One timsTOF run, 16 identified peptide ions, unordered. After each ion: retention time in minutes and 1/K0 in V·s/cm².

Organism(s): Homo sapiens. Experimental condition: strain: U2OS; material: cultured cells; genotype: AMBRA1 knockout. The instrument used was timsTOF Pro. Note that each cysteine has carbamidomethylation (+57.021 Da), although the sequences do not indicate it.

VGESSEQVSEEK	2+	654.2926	3.1	0.944
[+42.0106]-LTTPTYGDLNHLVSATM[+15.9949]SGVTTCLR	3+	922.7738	35.0	1.039
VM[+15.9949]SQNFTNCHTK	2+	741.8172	3.8	0.998
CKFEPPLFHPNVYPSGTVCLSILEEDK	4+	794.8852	29.1	1.079
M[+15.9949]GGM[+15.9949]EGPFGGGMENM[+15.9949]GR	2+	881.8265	12.8	1.072
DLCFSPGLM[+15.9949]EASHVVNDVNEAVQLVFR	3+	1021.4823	41.9	1.042
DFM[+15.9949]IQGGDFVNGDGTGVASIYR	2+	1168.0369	26.1	1.236
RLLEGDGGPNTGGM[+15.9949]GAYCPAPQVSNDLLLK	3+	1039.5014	23.0	1.063
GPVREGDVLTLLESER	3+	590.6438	24.6	0.896
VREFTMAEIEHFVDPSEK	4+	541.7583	26.4	0.869
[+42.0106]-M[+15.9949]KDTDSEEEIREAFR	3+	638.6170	16.6	0.901
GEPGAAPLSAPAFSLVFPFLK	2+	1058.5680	41.4	1.237
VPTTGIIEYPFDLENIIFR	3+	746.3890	40.3	0.975
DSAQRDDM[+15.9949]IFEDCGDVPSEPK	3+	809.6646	16.7	0.938
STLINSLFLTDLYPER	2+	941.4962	34.3	1.183
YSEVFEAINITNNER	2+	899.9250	23.1	1.193